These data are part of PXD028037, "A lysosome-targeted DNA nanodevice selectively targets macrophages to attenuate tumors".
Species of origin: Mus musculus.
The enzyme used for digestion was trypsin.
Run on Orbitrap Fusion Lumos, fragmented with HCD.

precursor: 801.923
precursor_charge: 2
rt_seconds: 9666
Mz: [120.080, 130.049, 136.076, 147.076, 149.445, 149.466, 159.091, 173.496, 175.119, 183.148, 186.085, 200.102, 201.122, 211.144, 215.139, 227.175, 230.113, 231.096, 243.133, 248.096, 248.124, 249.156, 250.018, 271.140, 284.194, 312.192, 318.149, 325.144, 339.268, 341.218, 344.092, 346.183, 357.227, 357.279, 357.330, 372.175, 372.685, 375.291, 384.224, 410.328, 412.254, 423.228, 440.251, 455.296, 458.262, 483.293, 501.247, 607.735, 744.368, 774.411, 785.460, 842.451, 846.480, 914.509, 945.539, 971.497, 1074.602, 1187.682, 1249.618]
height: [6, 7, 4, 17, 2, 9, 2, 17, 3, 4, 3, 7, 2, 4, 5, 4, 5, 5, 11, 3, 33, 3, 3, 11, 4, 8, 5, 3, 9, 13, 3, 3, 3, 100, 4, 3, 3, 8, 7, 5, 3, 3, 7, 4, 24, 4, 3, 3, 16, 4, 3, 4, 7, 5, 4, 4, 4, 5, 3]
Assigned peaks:
| m/z | ion |
|---|---|
| 130.049 | y(1)-NH3 |
| 136.076 | imm Y |
| 147.076 | y(1) |
| 200.102 | b(2) |
| 230.113 | y(2)-H2O |
| 231.096 | y(2)-NH3 |
| 248.124 | y(2) |
| 271.140 | b(3) |
| 284.194 | internal-ALV |
| 312.192 | internal-PLT |
| 341.218 | internal-LVQ |
| 372.175 | internal-LEE |
| 384.224 | b(4) |
| 412.254 | internal-QALV |
| 440.251 | y(4)-H2O |
| 455.296 | a(5) |
| 458.262 | y(4) |
| 483.293 | b(5) |
| 774.411 | b(7) |
Best hit: AQALVQYLEEPLTQ (99%)
PTMs: none; Chemical formula: C72H115N17O24; Explained intensity: 37%; Order taken from the database: A1-Q2, Q6-Y7, L8-E10, P11-L12